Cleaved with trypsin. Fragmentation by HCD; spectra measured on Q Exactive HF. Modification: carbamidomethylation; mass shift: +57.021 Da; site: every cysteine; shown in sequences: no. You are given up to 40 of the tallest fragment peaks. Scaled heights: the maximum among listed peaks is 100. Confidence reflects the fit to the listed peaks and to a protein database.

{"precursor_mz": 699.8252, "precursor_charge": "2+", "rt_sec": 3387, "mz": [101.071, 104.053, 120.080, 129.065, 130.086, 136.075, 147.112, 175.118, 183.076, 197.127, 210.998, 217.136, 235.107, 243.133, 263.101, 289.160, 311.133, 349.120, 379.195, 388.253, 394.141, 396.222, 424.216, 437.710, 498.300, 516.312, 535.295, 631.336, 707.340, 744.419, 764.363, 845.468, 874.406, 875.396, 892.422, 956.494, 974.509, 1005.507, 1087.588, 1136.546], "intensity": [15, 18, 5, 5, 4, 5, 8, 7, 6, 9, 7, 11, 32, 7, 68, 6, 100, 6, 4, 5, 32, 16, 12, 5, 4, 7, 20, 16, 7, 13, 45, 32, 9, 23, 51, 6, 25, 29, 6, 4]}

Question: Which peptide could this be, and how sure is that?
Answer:
- DFMIQGGDFVNR [almost certain]

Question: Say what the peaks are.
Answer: 101.071 = imm. Q; 104.053 = imm. M; 120.080 = imm. F; 175.118 = y1; 235.107 = a2; 263.101 = b2; 289.160 = y2; 394.141 = b3; 437.710 = y8-H2O^2; 535.295 = y4; 707.340 = y6; 764.363 = y7; 874.406 = y8-H2O; 875.396 = y8-NH3; 892.422 = y8; 1005.507 = y9; 1136.546 = y10

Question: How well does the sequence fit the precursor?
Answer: Error -2.8 ppm vs. calculated m/z 699.8272.

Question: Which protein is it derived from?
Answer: Peptidyl-prolyl cis-trans isomerase (LOC116286995, A0A6P8H1B5, Actinia tenebrosa), residues 105 to 116.

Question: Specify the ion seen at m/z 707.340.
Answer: The annotation at m/z 707.340 is y6, which stands for the last 6 residues (GDFVNR), charge 1+.